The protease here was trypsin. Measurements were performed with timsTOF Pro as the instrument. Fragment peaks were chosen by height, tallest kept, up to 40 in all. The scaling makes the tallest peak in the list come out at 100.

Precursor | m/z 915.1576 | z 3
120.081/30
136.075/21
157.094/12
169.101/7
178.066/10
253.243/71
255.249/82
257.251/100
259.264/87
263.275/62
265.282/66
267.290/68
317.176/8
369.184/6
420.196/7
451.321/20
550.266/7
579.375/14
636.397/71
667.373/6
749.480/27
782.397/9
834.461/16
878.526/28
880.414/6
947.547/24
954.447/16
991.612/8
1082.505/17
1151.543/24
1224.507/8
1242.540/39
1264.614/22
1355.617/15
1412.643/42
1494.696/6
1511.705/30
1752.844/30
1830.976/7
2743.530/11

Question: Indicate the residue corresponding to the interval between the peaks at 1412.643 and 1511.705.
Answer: The gap comes to 99.062. The residue that fits is valine (V), residue mass 99.068.

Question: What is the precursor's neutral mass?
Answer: 2742.451 Da, found by subtracting 1.00728 from the m/z and multiplying the difference by 3.

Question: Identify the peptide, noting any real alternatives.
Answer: (tmtpro)-GTGFDGDQC(cam)LGVQLLELGQK(tmtpro) - 99%

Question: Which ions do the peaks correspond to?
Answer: 451.321 is y1+; 579.375 is y2+; 636.397 is y3+; 749.480 is y4+; 878.526 is y5+; 991.612 is y6+; 667.373 is b4+; 782.397 is b5+; 954.447 is b7+; 1082.505 is b8+; 1242.540 is b9+; 1355.617 is b10+; 1412.643 is b11+; 1511.705 is b12+; 1752.844 is b14+; 1224.507 is b9-H2O+; 1494.696 is b12-NH3+; 120.081 is imm. F

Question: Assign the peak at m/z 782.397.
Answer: It is b5+ at m/z 782.397: the first 5 residues (GTGFD), charge 1+.

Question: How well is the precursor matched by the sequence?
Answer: The calculated m/z comes out at 915.1575, for an error of +0.1 ppm.